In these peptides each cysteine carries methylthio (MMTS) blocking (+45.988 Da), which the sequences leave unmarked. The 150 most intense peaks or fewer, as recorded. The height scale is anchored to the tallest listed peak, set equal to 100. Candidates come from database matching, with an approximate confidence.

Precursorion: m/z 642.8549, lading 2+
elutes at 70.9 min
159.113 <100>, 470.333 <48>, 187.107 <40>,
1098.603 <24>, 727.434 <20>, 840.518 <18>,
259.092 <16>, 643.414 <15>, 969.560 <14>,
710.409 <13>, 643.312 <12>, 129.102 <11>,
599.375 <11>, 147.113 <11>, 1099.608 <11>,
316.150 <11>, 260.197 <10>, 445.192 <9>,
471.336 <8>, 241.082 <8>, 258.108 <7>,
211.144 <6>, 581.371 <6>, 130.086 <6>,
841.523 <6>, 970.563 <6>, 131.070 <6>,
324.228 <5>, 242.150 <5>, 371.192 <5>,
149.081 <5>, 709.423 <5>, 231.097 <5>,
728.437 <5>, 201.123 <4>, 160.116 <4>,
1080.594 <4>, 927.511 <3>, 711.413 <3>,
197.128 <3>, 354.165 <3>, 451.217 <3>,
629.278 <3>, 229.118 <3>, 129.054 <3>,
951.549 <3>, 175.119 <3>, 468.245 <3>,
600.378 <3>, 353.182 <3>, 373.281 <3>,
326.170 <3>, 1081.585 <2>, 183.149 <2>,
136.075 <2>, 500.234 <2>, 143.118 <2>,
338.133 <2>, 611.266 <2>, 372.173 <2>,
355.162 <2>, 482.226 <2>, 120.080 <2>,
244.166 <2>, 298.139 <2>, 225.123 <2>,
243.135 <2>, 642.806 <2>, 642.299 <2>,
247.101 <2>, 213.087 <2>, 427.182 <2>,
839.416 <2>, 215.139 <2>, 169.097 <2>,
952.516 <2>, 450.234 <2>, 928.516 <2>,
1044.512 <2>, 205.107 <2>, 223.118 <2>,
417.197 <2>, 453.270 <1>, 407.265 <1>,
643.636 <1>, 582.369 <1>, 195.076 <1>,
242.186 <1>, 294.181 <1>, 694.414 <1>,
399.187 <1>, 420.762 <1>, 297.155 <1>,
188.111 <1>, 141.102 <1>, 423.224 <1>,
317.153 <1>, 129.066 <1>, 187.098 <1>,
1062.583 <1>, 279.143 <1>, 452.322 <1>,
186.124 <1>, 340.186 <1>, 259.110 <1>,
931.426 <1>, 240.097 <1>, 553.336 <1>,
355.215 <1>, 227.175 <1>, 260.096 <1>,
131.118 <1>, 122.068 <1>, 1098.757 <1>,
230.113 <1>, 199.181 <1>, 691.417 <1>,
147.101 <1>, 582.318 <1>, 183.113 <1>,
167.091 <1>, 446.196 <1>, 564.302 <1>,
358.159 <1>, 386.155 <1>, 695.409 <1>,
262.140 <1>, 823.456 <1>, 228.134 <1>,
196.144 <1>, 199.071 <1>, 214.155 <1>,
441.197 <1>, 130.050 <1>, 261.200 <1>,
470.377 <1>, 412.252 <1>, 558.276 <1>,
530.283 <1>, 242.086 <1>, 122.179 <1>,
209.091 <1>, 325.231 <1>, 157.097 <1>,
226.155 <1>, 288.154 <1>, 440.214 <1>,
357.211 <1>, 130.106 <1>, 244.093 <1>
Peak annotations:
ion	m/z
y1-H2O+	129.102
y1-NH3+	130.086
y1-H2O+ iso1	130.106
y1+	147.113
a2+	159.113
a2+ iso1	160.116
b2-H2O+	169.097
internal PL-CO	183.149
b2+	187.107
b2+ iso1	188.111
internal LL-CO	199.181
internal VE-CO	201.123
internal PL	211.144
internal IQ-CO	214.155
internal EI-CO	215.139
internal EI-H2O	225.123
internal LL	227.175
internal VE	229.118
internal QE-CO	230.113
internal EE-CO	231.097
internal QE-H2O	240.097
internal EE-H2O	241.082
internal EE-H2O iso1	242.086
internal IQ	242.150
y2-H2O+	242.186
internal EI	243.135
internal QE	258.108
internal EE	259.092
internal QE iso1	259.110
internal EE iso1	260.096
y2+	260.197
y2+ iso1	261.200
a3+	288.154
b3-H2O+	298.139
b3+	316.150
b3+ iso1	317.153
internal PLL	324.228
internal PLL iso1	325.231
internal EPL	340.186
internal EIQ-H2O	353.182
internal EEI-H2O	354.165
internal QEP	355.162
y6-H2O++	355.215
internal VEE	358.159
internal EIQ	371.192
internal EEI	372.173
y3+	373.281
y7-NH3++	412.252
a4+	417.197
y7++	420.762
b4-H2O+	427.182
b4+	445.192
b4+ iso1	446.196
y4-H2O+	452.322
internal EPLL	453.270
internal IQEP	468.245
y4+	470.333
y4+ iso1	471.336
internal EEIQ	500.234
a5+	530.283
b5+	558.276
y5+	599.375
y5+ iso1	600.378
y6-H2O+	709.423
y6-NH3+	710.409
y6-NH3+ iso1	711.413
y6+	727.434
y6+ iso1	728.437
y7+	840.518
y7+ iso1	841.523
y8-H2O+	951.549
y8+	969.560
y8+ iso1	970.563
y9-H2O+	1080.594
y9+	1098.603
y9+ iso1	1099.608
Leading candidate: SVEEIQEPLLK (99%)
Theoretical neutral mass: 1283.6973 Da
Error: -1.6 ppm
Cleavages seen: 9 of 10
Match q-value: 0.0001
Observed mass: 1283.695 Da
Residues the ladder does not order: S1-V2

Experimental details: The sample comes from Marchantia polymorpha. Proteolysis: trypsin. MS instrument: Orbitrap Exploris 480 | fragmentation: HCD.